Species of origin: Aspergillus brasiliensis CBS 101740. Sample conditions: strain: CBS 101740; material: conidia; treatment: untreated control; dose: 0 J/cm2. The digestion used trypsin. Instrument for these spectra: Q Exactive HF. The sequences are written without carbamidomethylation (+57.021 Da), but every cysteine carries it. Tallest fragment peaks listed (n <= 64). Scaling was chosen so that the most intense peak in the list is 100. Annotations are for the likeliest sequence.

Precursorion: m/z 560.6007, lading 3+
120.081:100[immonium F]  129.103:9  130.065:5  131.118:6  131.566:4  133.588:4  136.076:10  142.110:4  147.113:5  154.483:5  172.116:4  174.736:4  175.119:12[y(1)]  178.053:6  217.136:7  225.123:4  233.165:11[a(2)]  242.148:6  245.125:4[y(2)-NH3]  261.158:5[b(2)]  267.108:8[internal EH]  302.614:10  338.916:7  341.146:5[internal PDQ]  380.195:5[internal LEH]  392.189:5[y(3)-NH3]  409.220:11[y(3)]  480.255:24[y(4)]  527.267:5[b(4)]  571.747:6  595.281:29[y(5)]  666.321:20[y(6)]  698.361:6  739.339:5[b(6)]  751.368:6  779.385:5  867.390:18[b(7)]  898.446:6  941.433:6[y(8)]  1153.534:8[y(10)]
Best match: FLEHPDQFADAFSR
Confidence in the match: firm
Close rivals: none close
Molecular formula: C77H106N20O23
Error: +3.7 ppm
Matched intensity: 69%
Bond coverage: 9 of 13
From protein: Catalase-peroxidase (katG, A0A1L9UU10)
Position in protein: 409-422
Order not fixed by the main ion series: F1-L2, E3-H4, P5-D6, F12-S13